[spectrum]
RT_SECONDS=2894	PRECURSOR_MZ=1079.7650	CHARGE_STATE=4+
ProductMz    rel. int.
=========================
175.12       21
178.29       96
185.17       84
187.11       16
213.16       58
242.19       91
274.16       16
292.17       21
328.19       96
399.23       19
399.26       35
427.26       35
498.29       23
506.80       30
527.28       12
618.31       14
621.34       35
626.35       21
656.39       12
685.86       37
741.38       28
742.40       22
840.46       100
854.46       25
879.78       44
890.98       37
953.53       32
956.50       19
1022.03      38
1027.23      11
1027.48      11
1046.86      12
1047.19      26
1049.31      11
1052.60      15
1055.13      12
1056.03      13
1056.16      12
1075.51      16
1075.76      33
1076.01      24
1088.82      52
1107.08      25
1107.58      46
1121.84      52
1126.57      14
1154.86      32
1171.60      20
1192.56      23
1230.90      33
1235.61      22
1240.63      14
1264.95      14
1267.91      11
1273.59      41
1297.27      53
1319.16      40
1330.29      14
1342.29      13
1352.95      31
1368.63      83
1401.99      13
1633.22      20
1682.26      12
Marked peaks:
y1+ +R	175.12
y5+	656.39
y8++ +VKE	506.80
y11++ +GGD	621.34
y12++ +E	685.86
y13++ +I	742.40
y15++ +PV	840.46
y16++ +T	890.98
y17++ +M	956.50
y18++ +M	1022.03
y20++ +GI	1107.08
y21++ +E	1171.60
y28+++	1055.13
y29+++ +T	1088.82
y30++ +V	1682.26
y30+++	1121.84
y31+++ +V	1154.86
y32+++ +L	1192.56
y33+++ +D	1230.90
y34+++ +Q	1273.59
y35+++ +A	1297.27
y36+++ +V	1330.29
y37+++ +D	1368.63
b2+ +LV	213.16
b3+ +D	328.19
b4+ +V	427.26
b5+ +A	498.29
b6+ +Q	626.35
b7+ +D	741.38
b8+ +L	854.46
b9+ +V	953.53
b10+ +V	1052.60
a2+	185.17
a4+	399.26
prec-NH3++++	1075.51
int(VIEG)	399.23
prec-NH3++++ isotope	1075.76
prec-NH3++++ 2nd isotope	1076.01
y20++ isotope	1107.58
Sequence: LVDVAQDLVVTEDDC[+47.9847]GTH[+15.9949]EGIMMTPVIEGGDVKEPLRDR
Confidence in the match: probable
Close rivals: -
Elemental formula: C179H295N49O68S3
Mass error: +0.3 ppm
Intensity explained: 70%
Bond coverage: 22 of 38
Protein: DNA-directed RNA polymerase subunit beta' (rpoC, P0A8T8)
Position in protein: 800-838
Species: Escherichia coli
Precursor neutral mass: 4315.031 Da

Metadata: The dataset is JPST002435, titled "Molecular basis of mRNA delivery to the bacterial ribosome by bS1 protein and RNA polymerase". The material is from Escherichia coli. The sample: fraction: peptide SEC fraction 5. Proteolytic enzyme: trypsin. Instrument: Orbitrap Fusion Lumos; fragmentation: HCD.